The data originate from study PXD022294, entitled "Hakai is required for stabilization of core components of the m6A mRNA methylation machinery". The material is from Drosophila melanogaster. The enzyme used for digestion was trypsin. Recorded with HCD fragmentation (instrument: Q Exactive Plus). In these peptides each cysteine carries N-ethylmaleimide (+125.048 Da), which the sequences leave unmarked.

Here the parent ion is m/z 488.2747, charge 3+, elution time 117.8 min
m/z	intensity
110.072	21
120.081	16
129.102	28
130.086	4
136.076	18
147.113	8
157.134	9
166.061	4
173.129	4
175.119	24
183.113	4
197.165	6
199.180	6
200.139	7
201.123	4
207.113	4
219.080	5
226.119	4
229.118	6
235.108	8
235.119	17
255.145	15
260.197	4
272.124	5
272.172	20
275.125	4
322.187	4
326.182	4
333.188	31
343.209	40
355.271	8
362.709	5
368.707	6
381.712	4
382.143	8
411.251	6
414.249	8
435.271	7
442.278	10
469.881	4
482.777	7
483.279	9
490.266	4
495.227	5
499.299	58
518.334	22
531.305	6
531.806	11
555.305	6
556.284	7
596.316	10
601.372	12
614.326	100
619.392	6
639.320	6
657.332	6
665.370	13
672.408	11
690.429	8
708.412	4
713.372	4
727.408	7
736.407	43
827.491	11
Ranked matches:
1. KLLYM(ox)AIDGVAPR (confidence 99%)
Mods: oxidation on M5
Formula: C66H111N17O18S
Monoisotopic mass: 1461.8014 Da
Intensity explained: 62%
Backbone bonds with an ion: 10 of 12
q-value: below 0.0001
From protein: 5'-3' exoribonuclease 2 homolog (Rat1, Q9VM71)
Location: 97-109
Protein's organism: Drosophila melanogaster
Fragment ions: 136.076: Imm-Y, 175.119: y_1, 201.123: internal-ID-CO, 219.080: internal-M(ox)A, 229.118: internal-ID, 255.145: y_2-NH3, 272.124: internal-DGV, 272.172: y_2, 326.182: y_3-NH3, 333.188: b_5++, 343.209: y_3, 355.271: b_3, 368.707: b_6++, 382.143: internal-YM(ox)A, 442.278: y_4, 495.227: internal-LYM(ox)A, 499.299: y_5, 518.334: b_4, 601.372: b_5-CH4SO, 614.326: y_6, 665.370: b_5, 672.408: b_6-CH4SO, 708.412: a_6, 727.408: y_7, 736.407: b_6
Likely interfering peptide: GLRGDGTLDPHHAAILFR, charge 4, m/z 487.27; its peaks: 322.187: y_2, 435.271: y_3, 556.284: b_6, 619.392: y_5, 657.332: b_7, 690.429: y_6, 827.491: y_7